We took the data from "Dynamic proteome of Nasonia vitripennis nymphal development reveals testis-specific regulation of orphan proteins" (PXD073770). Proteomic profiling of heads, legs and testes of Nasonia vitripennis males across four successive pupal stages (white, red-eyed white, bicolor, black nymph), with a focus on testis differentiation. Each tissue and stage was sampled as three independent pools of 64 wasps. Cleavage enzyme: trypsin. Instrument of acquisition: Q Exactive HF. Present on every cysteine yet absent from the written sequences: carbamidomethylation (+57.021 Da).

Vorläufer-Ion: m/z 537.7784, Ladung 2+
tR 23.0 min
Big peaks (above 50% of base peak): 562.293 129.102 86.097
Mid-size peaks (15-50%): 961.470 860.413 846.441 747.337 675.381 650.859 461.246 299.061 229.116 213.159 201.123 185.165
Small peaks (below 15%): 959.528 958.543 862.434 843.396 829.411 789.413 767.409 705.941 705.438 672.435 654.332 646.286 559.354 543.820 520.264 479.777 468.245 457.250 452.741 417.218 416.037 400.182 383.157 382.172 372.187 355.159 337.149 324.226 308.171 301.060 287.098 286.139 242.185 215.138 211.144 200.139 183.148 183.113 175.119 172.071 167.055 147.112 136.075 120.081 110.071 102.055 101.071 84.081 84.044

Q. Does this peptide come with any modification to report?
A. No, none to report.

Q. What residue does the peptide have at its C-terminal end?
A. Arginine (R).

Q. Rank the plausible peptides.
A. IDGNITGTQR [99%]

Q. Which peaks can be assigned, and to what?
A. Q-17 immonium at 84.04 | L/I immonium at 86.10 | Q immonium at 101.07 | y1 at 175.12 | a2 at 201.12 | b2 at 229.12 | b3 at 286.14 | internal DGN at 287.10 | a4 at 372.19 | b4-18 at 382.17 | b4-17 at 383.16 | b4 at 400.18 | y4 at 461.25 | y5 at 562.29 | y6 at 675.38 | y7 at 789.41 | y8-17 at 829.41 | y8 at 846.44 | y9 at 961.47

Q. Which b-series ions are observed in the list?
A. b2, b3 and b4.